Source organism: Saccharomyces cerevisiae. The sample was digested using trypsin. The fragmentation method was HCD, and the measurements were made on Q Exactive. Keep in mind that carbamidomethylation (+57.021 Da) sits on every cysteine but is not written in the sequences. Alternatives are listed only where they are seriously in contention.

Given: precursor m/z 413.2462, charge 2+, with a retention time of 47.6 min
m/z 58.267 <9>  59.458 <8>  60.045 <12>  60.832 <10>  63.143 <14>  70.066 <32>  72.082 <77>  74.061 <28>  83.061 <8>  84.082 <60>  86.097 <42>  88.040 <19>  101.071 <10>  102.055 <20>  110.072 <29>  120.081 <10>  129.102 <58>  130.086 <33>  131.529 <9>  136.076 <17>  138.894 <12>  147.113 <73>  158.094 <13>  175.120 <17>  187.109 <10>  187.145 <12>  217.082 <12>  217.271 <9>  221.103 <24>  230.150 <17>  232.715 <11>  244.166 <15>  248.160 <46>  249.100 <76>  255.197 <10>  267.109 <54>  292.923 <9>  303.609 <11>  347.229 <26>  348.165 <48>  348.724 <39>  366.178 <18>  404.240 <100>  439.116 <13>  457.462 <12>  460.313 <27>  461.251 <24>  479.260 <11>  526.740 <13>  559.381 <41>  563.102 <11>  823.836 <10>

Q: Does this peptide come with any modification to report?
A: No, there is none to report.

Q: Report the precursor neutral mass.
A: 824.478 Da, found by subtracting 1.00728 from the m/z and multiplying the difference by 2.

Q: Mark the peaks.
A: 147.11 y1 +K, 248.16 y2 +T, 347.23 y3 +V, 460.31 y4 +L, 559.38 y5 +V, 348.72 y6 2+ +H, 267.11 b2 +EH, 366.18 b3 +V, 479.26 b4 +L, 129.10 y1-H2O, 130.09 y1-NH3, 230.15 y2-H2O, 249.10 b2-H2O, 348.17 b3-H2O, 461.25 b4-H2O, 102.06 a1, 404.24 parent-H2O 2+, 72.08 imm. V, 74.06 imm. T, 84.08 imm. K-NH3, 86.10 imm. L/I, 110.07 imm. H

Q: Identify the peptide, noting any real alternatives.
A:
1. EHVLVTK [99%]